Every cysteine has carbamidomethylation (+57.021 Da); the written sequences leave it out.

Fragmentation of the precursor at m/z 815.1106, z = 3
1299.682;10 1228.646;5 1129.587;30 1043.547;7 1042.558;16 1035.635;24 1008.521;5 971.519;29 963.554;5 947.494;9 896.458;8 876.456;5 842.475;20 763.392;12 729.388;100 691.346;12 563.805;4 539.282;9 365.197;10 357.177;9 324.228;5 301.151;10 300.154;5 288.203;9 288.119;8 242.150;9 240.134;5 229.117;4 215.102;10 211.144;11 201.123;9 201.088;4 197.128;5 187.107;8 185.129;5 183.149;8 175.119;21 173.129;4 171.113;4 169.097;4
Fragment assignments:
171.113: int(LG)
175.119: y1
183.149: int(PI-CO)
187.107: a2
201.088: int(AE)
201.123: int(DL-CO)
211.144: int(PI)
215.102: b2
229.117: int(DL)
242.150: int(LGA)
288.119: int(SAE)
288.203: y2
324.228: int(PIL)
357.177: int(DLGA)
365.197: y6²⁺
539.282: b6-H2O
729.388: y6
842.475: y7
963.554: b10-H2O
971.519: y8
1042.558: y9
1129.587: y10
1228.646: y11
1299.682: y12
ID: VDLGATPILTYAVSAELPSQELR
Conf.: 90%
Modified residues: none
Molecular formula: C109H179N27O36
Theoretical neutral mass: 2442.3006 Da
Error: +3.8 ppm
Intensity explained: 74%
Source protein: Efflux transporter, AcrB/AcrD/AcrF family, inner membrane component (MXAN_0667, Q1DEI8)
Residues: 131-153
Species: Myxococcus xanthus
Neutral mass: 2442.310 Da
Order taken from the database: V1-D2, L3-Y11, P18-E21

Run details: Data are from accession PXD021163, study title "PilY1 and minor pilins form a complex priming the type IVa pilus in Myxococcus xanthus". The sample originates from Myxococcus xanthus DK 1622. Conditions of this sample: strain: DK1622 derivative. Enzymatic digestion was performed using trypsin. Instrument | Q Exactive.